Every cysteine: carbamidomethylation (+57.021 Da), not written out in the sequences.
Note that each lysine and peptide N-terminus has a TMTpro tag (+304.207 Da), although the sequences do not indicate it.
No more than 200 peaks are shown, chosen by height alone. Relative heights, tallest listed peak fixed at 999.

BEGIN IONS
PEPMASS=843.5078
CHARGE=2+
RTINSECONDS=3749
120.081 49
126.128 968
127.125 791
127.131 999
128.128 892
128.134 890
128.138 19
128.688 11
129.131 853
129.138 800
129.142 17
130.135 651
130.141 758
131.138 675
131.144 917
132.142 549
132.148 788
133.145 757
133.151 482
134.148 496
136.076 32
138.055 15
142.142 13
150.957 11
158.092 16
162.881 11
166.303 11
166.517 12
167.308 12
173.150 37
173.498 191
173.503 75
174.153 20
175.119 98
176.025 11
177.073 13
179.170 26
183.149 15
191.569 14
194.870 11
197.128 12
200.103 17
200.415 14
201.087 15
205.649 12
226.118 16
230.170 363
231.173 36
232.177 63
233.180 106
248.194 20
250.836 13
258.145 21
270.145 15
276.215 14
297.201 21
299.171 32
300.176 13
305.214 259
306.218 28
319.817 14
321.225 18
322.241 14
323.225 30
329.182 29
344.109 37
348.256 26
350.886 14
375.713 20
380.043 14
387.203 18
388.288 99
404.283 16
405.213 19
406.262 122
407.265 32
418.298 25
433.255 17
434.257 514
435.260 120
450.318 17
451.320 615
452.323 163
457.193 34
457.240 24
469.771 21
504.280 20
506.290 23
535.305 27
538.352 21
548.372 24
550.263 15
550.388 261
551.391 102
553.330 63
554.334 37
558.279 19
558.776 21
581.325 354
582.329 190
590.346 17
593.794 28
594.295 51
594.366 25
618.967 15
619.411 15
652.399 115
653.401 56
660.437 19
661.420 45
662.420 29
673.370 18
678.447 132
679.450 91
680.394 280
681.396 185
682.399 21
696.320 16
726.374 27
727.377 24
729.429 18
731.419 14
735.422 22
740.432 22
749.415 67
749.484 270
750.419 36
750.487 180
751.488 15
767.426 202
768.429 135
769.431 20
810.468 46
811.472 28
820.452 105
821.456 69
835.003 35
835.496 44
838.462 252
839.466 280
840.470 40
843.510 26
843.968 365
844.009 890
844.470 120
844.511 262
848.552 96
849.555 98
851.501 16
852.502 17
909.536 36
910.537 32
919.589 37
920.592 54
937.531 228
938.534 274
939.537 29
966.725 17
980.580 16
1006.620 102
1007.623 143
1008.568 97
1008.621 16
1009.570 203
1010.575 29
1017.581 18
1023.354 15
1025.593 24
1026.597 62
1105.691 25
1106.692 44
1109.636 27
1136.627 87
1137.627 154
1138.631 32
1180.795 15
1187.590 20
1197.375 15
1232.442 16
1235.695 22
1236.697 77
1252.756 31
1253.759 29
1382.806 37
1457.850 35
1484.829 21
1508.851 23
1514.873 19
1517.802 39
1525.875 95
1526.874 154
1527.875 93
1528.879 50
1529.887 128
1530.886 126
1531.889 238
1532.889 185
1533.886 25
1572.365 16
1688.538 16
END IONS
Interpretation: EFVSAVAQVK - 0.99
Elemental formula: C65[13C]14H130N14[15N]4O21
Mass error: +0.1 ppm
Matched intensity: 73%
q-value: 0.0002
From protein: FRY like transcription coactivator (Fryl, D3ZQY4)
Organism: Rattus norvegicus
Neutral mass: 1685.001 Da
Order not shown by the fragments: none
Ion assignments:
Imm-F	120.081
reporter	126.128
reporter	127.125
reporter	127.131
reporter	128.128
reporter	128.134
reporter	128.138
reporter	129.131
reporter	129.138
reporter	129.142
reporter	130.135
reporter	130.141
reporter	131.138
reporter	131.144
reporter	132.142
reporter	132.148
reporter	133.145
reporter	133.151
reporter	134.148
AQ internal	200.103
VSA internal	258.145
VAQ internal	299.171
VAQ internal M+1	300.176
cleaved tag	305.214
cleaved tag M+1	306.218
SAVA internal	329.182
FVSA internal	405.213
a1+	406.262
a1+ M+1	407.265
b1+	434.257
b1+ M+1	435.260
y1+	451.320
y1+ M+1	452.323
y2+	550.388
y2+ M+1	551.391
a2+	553.330
a2+ M+1	554.334
b2+	581.325
b2+ M+1	582.329
a3+	652.399
a3+ M+1	653.401
y3-H2O+	660.437
y3-NH3+	661.420
y3-NH3+ M+1	662.420
y3+	678.447
y3+ M+1	679.450
b3+	680.394
b3+ M+1	681.396
b3+ M+2	682.399
b4-H2O+	749.415
y4+	749.484
b4-H2O+ M+1	750.419
y4+ M+1	750.487
y4+ M+2	751.488
b4+	767.426
b4+ M+1	768.429
b4+ M+2	769.431
a5+	810.468
a5+ M+1	811.472
b5-H2O+	820.452
b5-H2O+ M+1	821.456
b5+	838.462
prec++	843.510
y5+	848.552
y5+ M+1	849.555
a6+	909.536
a6+ M+1	910.537
y6+	919.589
b6+	937.531
a7+	980.580
y7+	1006.620
b7+	1008.568
y8+	1105.691
b8+	1136.627
b9+	1235.695
y9+	1252.756
y9+ M+1	1253.759

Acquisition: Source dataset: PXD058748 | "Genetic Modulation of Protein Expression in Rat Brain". Sample organism: Rattus norvegicus. Sample details: material: whole brain. The enzyme used for digestion was trypsin. Spectra from Orbitrap Fusion, fragmentation method HCD.